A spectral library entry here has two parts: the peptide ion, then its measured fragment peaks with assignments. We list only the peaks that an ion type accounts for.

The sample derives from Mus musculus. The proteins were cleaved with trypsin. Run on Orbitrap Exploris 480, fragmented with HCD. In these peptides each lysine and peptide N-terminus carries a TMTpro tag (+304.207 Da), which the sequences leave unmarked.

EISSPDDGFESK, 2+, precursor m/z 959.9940
434.256[100] "b1"|451.318[36] "y1"|493.762[22] "y6^2"|519.343[26] "a2"|547.337[32] "b2"|
634.370[38] "b3"|667.393[22] "y3"|721.402[50] "b4"|871.481[82] "y5"|1048.506[57] "b7"|
1198.584[46] "y8"|1372.648[29] "y10"
Conf.: very strong